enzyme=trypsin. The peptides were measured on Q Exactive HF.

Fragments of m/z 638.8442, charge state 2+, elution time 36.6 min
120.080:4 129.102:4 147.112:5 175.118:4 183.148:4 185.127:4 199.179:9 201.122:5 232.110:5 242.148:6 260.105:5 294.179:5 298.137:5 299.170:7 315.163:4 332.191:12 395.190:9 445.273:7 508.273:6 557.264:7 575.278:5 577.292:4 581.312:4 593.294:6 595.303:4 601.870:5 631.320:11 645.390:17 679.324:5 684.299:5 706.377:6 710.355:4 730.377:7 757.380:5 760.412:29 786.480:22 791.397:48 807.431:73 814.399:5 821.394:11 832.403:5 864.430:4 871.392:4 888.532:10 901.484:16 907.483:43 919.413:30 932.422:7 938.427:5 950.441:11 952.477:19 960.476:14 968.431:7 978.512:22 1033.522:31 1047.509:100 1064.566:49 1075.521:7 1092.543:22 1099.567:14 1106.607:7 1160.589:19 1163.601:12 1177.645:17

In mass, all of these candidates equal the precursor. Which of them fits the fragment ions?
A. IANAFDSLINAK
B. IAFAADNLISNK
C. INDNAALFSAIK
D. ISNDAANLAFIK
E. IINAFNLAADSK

IANAFDSLINAK, labeled A.

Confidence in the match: 99%
Marked peaks: imm(F) at 120.08, y1-H2O+ at 129.10, y1+ at 147.11, b2+ at 185.13, y2-NH3+ at 201.12, b3+ at 299.17, y3-NH3+ at 315.16, y3+ at 332.19, y4+ at 445.27, y6+ at 645.39, y7+ at 760.41, b8-H2O+ at 814.40, y8+ at 907.48, y9+ at 978.51, y11+ at 1163.60